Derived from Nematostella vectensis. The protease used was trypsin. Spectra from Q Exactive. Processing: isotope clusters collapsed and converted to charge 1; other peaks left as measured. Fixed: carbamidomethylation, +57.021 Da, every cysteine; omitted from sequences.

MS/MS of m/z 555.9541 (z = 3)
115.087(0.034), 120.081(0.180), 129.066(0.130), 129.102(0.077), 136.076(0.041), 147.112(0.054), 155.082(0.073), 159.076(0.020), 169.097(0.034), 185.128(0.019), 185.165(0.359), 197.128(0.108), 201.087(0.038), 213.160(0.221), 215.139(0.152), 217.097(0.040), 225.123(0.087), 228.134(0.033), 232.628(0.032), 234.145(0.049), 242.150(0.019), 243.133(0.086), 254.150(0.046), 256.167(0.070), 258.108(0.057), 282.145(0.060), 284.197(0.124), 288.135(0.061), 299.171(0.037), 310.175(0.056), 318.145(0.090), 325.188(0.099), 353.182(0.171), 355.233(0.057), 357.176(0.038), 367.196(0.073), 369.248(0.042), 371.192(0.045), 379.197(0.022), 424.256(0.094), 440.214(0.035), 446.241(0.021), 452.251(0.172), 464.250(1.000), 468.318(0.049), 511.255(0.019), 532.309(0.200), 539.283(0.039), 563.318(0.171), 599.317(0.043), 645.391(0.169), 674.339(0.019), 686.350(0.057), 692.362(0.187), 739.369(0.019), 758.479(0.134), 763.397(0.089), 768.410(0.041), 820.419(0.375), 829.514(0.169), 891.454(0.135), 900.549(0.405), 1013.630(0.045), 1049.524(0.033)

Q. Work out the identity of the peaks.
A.
147.112: y(1) +K
310.175: y(2) +Y
367.196: y(3) +G
464.250: y(4) +P
232.628: y(4)^2+
563.318: y(5) +V
692.362: y(6) +E
763.397: y(7) +A
820.419: y(8) +G
891.454: y(9) +A
1049.524: y(11) +SA
243.133: b(2) +EL
371.192: b(4) +GA
129.102: y(1)-H2O
446.241: y(4)-H2O
225.123: b(2)-H2O
282.145: b(3)-H2O
353.182: b(4)-H2O
452.251: b(5)-H2O
599.317: b(6)-H2O
686.350: b(7)-H2O
215.139: a(2)
129.066: int. GA
155.082: int. PG
159.076: int. SA
197.128: int. VP
201.087: int. AE
228.134: int. GAV
242.150: int. LGA
254.150: int. VPG
258.108: int. GAE
318.145: int. PGY
357.176: int. GAEV
120.081: imm(F)
136.076: imm(Y)

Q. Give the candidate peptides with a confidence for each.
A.
* ELGAVFSAAGAEVPGYK 99%

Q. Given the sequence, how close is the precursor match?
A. Referenced to the computed m/z of 555.9543, the error is -0.3 ppm.

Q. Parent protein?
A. Uncharacterized protein (NEMVEDRAFT_v1g167354, A7S7E1), residues 38 to 54.

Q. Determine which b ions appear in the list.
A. b2 and b4.